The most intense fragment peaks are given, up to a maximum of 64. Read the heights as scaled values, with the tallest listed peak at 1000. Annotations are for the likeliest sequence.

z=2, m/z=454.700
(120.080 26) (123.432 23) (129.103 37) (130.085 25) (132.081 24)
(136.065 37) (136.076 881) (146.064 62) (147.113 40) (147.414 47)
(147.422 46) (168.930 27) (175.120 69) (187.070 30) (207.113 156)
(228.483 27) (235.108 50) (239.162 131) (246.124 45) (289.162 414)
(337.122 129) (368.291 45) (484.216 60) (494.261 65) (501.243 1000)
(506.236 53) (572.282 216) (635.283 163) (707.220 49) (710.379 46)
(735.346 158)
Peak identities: 175.120 y1; 289.162 y2; 501.243 y4; 572.282 y5; 735.346 y6; 337.122 b2; 484.216 y4-NH3; 146.064 a1; 207.113 internal YA-CO; 235.108 internal YA; 136.076 imm Y
Top candidate: (+42.01)-MYAPDNR
Probability: 99%
Chemical formula: C38H57N11O13S | Explained intensity: 76% | Neutral mass: 907.385 Da | Stretches of unproven order: P4-D5

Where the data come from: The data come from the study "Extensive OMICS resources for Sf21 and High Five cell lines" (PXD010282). Species in the dataset: Spodoptera frugiperda and Trichoplusia ni. Digested with trypsin. These are deconvoluted peaks, so an ion of higher charge, the precursor included, can appear at its 1+ m/z.